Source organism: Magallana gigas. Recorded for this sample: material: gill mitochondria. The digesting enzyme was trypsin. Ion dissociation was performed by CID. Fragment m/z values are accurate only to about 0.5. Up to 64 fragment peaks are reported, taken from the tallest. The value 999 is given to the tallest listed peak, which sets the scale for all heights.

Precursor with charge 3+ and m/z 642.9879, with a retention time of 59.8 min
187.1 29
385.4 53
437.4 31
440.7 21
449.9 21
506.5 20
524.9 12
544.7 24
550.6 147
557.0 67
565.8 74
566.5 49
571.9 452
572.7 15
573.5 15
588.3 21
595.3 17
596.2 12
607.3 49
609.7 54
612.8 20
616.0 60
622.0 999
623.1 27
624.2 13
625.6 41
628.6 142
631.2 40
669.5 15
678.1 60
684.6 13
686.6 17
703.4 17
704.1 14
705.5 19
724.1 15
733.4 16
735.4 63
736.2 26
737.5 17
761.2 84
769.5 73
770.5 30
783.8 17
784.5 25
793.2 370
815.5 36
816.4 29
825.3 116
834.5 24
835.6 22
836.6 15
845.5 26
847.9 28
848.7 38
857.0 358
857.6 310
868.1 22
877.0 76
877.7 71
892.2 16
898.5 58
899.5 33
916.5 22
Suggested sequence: TLKDDLETIEGM(+15.99)KFDR - very strong
Modifications: oxidation on M12; Elemental formula: C82H135N21O30S; Mass error: +0.7 ppm; Share of listed intensity explained: 35%; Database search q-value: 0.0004
Labelled peaks: 187.1: a2+, 437.4: y3+, 557.0: y9++, 571.9: y14+++, 678.1: y11++, 735.4: y12++, 769.5: y6+, 770.5: y6+ iso1, 793.2: y13++, 815.5: b7+, 857.0: y14++, 877.0: b15++, 916.5: b8+